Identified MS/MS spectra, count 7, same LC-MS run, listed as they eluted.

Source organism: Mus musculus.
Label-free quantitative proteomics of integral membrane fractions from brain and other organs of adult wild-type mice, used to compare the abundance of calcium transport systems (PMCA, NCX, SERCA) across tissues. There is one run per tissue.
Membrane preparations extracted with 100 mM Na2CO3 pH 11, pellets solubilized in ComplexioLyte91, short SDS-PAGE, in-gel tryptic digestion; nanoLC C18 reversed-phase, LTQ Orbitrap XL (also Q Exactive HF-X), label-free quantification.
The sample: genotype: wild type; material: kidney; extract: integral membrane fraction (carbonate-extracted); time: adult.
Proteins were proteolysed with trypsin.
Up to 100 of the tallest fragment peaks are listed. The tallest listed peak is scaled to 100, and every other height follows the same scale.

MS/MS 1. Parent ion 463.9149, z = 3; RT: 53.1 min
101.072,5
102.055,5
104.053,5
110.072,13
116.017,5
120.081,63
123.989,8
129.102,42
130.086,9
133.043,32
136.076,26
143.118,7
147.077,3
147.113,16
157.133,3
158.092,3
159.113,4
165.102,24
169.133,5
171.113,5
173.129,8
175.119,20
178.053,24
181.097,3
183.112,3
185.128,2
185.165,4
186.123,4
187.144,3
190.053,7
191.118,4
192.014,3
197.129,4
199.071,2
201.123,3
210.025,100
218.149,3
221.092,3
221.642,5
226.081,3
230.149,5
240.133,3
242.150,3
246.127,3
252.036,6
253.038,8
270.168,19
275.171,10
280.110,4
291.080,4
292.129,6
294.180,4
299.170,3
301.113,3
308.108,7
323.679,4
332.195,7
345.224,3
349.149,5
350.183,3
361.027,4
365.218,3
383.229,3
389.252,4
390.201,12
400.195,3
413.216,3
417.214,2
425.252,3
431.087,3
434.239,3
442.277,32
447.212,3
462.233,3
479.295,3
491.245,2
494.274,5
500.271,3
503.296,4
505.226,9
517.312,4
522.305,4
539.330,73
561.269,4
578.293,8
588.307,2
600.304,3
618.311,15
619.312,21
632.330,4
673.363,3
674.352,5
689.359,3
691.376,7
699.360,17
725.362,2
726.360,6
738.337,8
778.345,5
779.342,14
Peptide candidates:
* TKYQGIC(+57.02)PPVAR | 99%
Matched peaks:
101.072 → immonium Q
133.043 → immonium C(cam)
136.076 → immonium Y
158.092 → y1-NH3
175.119 → y1
221.642 → y4++
230.149 → b2
270.168 → y5++
294.180 → internal-PPV
299.170 → internal-QGI
345.224 → y3
349.149 → internal-YQG
350.183 → y6++
365.218 → a3
425.252 → y4-NH3
442.277 → y4
462.233 → internal-YQGI
522.305 → y5-NH3
539.330 → y5
561.269 → b5-NH3
578.293 → b5
673.363 → b6-H2O
674.352 → b6-NH3
691.376 → b6
699.360 → y6

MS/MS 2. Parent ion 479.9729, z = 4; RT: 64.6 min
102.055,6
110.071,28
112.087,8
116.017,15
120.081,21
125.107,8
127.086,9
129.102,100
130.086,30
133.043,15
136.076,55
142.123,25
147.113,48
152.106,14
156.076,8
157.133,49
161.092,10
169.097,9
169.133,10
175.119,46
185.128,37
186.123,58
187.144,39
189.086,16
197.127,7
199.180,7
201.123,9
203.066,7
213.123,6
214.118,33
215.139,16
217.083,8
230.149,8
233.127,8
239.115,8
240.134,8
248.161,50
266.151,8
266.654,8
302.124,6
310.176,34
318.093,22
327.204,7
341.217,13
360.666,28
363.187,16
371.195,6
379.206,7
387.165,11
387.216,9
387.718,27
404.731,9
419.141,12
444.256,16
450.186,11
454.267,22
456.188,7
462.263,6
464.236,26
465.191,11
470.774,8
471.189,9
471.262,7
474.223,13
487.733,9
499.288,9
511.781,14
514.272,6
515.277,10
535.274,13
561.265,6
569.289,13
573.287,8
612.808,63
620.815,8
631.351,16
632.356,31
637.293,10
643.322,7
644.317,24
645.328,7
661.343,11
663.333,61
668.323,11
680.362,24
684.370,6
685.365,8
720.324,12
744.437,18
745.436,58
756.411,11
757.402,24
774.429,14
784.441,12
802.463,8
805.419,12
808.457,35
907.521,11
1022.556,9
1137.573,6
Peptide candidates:
* DTKEVYTHFTC(+57.02)ATDTK | 99%
Matched peaks:
102.055 → immonium E
110.071 → immonium H
120.081 → immonium F
129.102 → y1-H2O
130.086 → y1-NH3
133.043 → immonium C(cam)
136.076 → immonium Y
147.113 → y1
189.086 → a2
217.083 → b2
230.149 → y2-H2O
248.161 → y2
363.187 → y3
464.236 → y4
474.223 → b4
487.733 → b8++
535.274 → y5
561.265 → b9++
573.287 → b5
Another precursor seems to contribute: LTSDDVKEQIYK, 3+, precursor 480.25. Ions: b2 215.139, y2 310.176, y5 680.362, y6 808.457, y7 907.521, y8 1022.556, y9 1137.573

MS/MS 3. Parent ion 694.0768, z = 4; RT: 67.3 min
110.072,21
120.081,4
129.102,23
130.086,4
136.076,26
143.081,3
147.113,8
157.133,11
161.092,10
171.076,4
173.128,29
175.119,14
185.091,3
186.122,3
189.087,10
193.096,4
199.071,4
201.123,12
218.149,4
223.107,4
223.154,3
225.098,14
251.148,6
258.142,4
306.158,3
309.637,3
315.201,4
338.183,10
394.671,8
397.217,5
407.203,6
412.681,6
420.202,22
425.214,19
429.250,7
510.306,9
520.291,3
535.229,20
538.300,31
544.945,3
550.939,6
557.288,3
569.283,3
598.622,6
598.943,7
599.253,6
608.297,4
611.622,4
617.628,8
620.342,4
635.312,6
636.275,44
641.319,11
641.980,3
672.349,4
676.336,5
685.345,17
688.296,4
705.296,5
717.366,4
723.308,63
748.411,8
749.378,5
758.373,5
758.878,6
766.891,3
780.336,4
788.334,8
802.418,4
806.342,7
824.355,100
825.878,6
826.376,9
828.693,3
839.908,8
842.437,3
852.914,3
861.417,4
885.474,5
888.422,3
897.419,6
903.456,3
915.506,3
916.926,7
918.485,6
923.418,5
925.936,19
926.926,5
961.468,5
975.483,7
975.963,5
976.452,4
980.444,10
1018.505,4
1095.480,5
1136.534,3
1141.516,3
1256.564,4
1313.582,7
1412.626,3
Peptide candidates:
* SLSHLPLHSNKEDGYDGVTSTDNMR | 99%
Matched peaks:
110.072 → immonium H
136.076 → immonium Y
161.092 → internal-TS-CO
171.076 → internal-TS-H2O
173.128 → a2
175.119 → y1
189.087 → internal-TS
201.123 → b2
223.154 → internal-HL-CO
225.098 → internal-SH
251.148 → internal-HL
258.142 → internal-KE
306.158 → y2
309.637 → y5-H2O++
338.183 → internal-LSH
397.217 → a4
407.203 → b4-H2O
412.681 → y7++
420.202 → y3
425.214 → b4
510.306 → a5
520.291 → b5-H2O
535.229 → y4
538.300 → b5
598.622 → b16+++
617.628 → b17+++
636.275 → y5
672.349 → b12++
705.296 → y6-H2O
723.308 → y6
749.378 → b14-H2O++
758.373 → b14++
758.878 → b14++ isotope
806.342 → y7-H2O
824.355 → y7
839.908 → b15++
888.422 → b16-H2O++
897.419 → b16++
916.926 → b17-H2O++
923.418 → y8
925.936 → b17++
975.483 → b18++
980.444 → y9
1095.480 → y10

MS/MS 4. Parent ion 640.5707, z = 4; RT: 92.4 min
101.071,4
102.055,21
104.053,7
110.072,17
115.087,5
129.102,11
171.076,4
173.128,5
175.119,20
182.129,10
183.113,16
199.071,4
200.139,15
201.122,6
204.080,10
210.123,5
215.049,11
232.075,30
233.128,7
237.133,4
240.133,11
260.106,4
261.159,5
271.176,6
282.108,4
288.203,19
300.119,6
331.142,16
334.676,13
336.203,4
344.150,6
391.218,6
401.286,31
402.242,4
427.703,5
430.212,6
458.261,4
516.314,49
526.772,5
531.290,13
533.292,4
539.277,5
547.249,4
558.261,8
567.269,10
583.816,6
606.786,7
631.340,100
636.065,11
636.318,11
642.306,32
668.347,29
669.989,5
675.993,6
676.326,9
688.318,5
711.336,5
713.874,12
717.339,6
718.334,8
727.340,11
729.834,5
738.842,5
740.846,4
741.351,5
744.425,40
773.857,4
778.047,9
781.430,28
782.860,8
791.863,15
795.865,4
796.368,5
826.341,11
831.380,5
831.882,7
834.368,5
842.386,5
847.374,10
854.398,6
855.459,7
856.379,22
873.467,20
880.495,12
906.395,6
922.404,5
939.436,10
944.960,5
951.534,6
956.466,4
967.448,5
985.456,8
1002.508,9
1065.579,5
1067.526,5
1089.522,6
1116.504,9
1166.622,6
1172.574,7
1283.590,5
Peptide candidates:
* QVSLSDRESMPYTNAVIHEVQR | 99%
Matched peaks:
101.071 → a1
102.055 → immonium E
104.053 → immonium M
110.072 → immonium H
175.119 → y1
200.139 → a2
210.123 → b2-H2O
334.676 → y5++
391.218 → y6++
402.242 → y3
531.290 → y4
533.292 → y9++
547.249 → internal-PYTNA
558.261 → b10-H2O++
567.269 → b10++
583.816 → y10++
606.786 → b11-H2O++
636.065 → precursor-H2O++++
636.318 → precursor-NH3++++
668.347 → y5
688.318 → b12-H2O++
711.336 → y18+++
713.874 → y12++
738.842 → b13-H2O++
778.047 → y20+++
781.430 → y6
795.865 → b14-H2O++
796.368 → b14-H2O++ isotope
831.380 → b15-H2O++
831.882 → b15-H2O++ isotope
880.495 → y7
951.534 → y8
956.466 → y16-H2O++
985.456 → b9-NH3
1065.579 → y9
1116.504 → b10-NH3
1166.622 → y10

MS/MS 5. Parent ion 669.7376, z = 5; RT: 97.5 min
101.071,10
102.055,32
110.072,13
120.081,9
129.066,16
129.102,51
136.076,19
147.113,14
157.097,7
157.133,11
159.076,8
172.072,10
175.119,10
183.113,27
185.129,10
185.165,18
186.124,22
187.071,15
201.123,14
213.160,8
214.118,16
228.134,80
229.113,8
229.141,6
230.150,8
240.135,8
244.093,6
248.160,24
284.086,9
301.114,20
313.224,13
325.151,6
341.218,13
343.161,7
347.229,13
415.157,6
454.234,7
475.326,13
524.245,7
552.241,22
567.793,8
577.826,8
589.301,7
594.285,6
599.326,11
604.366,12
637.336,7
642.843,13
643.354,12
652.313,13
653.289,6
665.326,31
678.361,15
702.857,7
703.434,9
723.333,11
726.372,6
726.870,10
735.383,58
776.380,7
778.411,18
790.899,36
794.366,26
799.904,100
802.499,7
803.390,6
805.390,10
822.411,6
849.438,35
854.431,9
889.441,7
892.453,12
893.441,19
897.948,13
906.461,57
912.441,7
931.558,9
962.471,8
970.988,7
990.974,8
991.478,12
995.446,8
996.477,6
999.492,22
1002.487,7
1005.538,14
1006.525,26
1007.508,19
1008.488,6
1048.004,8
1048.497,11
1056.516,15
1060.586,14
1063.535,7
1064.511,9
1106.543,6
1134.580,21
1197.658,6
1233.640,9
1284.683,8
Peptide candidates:
* AGVLADDHLIEVNGENVENASHEEVVEKVTK | 99%
Matched peaks:
101.071 → a2
102.055 → immonium E
110.072 → immonium H
129.066 → b2
129.102 → y1-H2O
147.113 → y1
157.097 → internal-GV
157.133 → internal-LA-CO
159.076 → internal-AS
172.072 → internal-NG
183.113 → internal-VT-H2O
185.129 → internal-LA
185.165 → internal-VL-CO
186.124 → internal-VN-CO
187.071 → internal-AD
201.123 → internal-VT
213.160 → internal-VL
214.118 → internal-VN
228.134 → b3
230.150 → y2-H2O
244.093 → internal-EN
248.160 → y2
301.114 → internal-NGE
313.224 → a4
325.151 → internal-EVN-H2O
341.218 → b4
343.161 → internal-EVN
347.229 → y3
415.157 → internal-NGEN
475.326 → y4
567.793 → b11++
599.326 → y10++
604.366 → y5
642.843 → y11++
678.361 → y12++
702.857 → b14++
703.434 → y6
726.372 → y13-H2O++
726.870 → y13-NH3++
735.383 → y13++
790.899 → y14-H2O++
799.904 → y14++
802.499 → y7
849.438 → y15++
892.453 → b9
897.948 → y16-NH3++
906.461 → y16++
962.471 → y17-NH3++
970.988 → y17++
990.974 → y18-NH3++
991.478 → y18-NH3++ isotope
999.492 → y18++
1005.538 → b10
1048.004 → y19-NH3++
1048.497 → y19-NH3++ isotope
1056.516 → y19++
1060.586 → y9
1134.580 → b11
1233.640 → b12
1284.683 → y11

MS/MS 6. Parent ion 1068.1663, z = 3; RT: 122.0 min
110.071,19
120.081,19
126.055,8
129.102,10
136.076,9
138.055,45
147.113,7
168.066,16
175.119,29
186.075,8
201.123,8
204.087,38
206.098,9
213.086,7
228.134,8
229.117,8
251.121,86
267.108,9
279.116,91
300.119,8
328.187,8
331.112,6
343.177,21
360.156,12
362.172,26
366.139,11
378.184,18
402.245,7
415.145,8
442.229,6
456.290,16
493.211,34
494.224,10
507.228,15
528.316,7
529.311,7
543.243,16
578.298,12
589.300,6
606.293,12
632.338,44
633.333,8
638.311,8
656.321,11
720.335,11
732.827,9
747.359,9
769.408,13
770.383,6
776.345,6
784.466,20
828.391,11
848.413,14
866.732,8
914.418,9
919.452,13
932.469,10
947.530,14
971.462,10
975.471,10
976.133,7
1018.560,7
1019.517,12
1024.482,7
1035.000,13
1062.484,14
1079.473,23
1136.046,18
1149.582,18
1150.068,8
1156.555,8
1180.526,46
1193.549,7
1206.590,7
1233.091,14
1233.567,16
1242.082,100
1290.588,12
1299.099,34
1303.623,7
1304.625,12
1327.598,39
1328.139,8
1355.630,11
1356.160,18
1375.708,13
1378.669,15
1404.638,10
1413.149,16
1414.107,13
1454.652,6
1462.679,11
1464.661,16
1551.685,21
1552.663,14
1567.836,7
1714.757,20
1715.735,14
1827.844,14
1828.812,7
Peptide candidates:
* MFVDLNPDSDKIIYSHFTC(+57.02)ATDTENIR | 99%
Matched peaks:
110.071 → immonium H
120.081 → immonium F
136.076 → immonium Y
175.119 → y1
201.123 → internal-DL-CO
213.086 → internal-PD
228.134 → internal-LN
229.117 → internal-DL
251.121 → a2
279.116 → b2
300.119 → internal-PDS
328.187 → internal-VDL
362.172 → internal-FVD
378.184 → b3
402.245 → y3
415.145 → internal-PDSD
442.229 → internal-VDLN
493.211 → b4
543.243 → internal-PDSDK
578.298 → a5
606.293 → b5
632.338 → y5
656.321 → internal-PDSDKI
720.335 → b6
732.827 → y12++
747.359 → y6
776.345 → y13++
848.413 → y7
914.418 → y15++
919.452 → y8
1024.482 → y26+++
1035.000 → y17++
1062.484 → precursor-NH3+++
1079.473 → y9
1136.046 → y19++
1180.526 → y10
1193.549 → y20++
1233.091 → y21-H2O++
1233.567 → y21-NH3++
1242.082 → y21++
1290.588 → y22-NH3++
1299.099 → y22++
1327.598 → y11
1355.630 → y23++
1404.638 → y24-NH3++
1413.149 → y24++
1462.679 → y25++
1464.661 → y12
1551.685 → y13
1714.757 → y14
1827.844 → y15

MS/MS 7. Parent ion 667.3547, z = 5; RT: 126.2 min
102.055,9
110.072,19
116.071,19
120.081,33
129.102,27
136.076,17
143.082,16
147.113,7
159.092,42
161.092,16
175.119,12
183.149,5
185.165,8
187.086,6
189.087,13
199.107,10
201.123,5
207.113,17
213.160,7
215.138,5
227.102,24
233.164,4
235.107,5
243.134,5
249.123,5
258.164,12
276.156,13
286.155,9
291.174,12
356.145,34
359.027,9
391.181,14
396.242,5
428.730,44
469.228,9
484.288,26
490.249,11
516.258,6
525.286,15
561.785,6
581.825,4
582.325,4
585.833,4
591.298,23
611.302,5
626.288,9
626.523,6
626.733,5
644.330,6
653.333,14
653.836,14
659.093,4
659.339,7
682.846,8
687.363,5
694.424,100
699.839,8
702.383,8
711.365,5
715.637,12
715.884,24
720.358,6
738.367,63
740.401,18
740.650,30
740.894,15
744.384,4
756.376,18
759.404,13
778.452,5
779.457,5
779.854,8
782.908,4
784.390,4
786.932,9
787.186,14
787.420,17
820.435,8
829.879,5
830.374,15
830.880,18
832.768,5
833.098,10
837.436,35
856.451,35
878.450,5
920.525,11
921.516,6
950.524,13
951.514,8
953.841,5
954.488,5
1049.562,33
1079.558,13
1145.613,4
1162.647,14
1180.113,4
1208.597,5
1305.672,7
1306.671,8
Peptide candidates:
* STWVILHHKVYDLTKFLEEHPGGEEVLR | 99%
Matched peaks:
102.055 → immonium E
110.072 → immonium H
120.081 → immonium F
136.076 → immonium Y
159.092 → immonium W
161.092 → a2
175.119 → y1
189.087 → b2
428.730 → y8++
561.785 → y10++
682.846 → y12++
702.383 → y6
711.365 → y18+++
740.401 → b12++
744.384 → y19+++
756.376 → y13++
759.404 → y7
820.435 → y14++
832.768 → y21+++
833.098 → y21+++ isotope
856.451 → y8
878.450 → y22+++
953.841 → y24+++
1180.113 → y20++